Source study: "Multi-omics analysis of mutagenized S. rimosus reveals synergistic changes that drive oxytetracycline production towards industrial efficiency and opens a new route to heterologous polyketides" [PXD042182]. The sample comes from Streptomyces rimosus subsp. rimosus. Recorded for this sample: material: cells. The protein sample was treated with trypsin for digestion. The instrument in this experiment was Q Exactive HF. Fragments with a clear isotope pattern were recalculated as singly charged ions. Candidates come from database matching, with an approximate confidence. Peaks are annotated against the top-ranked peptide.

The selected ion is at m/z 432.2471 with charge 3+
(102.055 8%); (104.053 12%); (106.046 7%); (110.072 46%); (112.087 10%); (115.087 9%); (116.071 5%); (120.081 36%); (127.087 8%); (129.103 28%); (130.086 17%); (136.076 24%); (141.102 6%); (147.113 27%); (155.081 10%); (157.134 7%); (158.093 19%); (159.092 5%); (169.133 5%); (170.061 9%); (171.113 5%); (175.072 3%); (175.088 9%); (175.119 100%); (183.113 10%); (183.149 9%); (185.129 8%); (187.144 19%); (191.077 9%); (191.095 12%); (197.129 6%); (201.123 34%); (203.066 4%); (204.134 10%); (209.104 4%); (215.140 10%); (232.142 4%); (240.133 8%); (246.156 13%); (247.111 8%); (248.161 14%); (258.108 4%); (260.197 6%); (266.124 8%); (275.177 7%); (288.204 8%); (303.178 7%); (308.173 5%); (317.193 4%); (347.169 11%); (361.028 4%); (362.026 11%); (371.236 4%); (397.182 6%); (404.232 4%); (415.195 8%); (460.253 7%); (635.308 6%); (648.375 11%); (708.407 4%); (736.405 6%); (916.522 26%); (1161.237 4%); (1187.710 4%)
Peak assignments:
| m/z | ion |
|---|---|
| 175.119 | y1 |
| 110.072 | Imm-H |
| 120.081 | Imm-F |
| 916.522 | y8 |
| 158.093 | y1-NH3 |
| 347.169 | y3 |
| 112.087 | Imm-R-NH3 |
| 266.124 | internal AGH |
| 185.129 | b2 |
| 157.134 | a2 |
| 460.253 | y4 |
Candidate peptides:
1. LAGHPIFVLGDR - 98%
Modifications: none
Calculated mass: 1293.7194 Da
Precursor error: +0.1 ppm
Intensity explained: 37%
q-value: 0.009
Protein's organism: Streptomyces rimosus
Precursor neutral mass: 1293.719 Da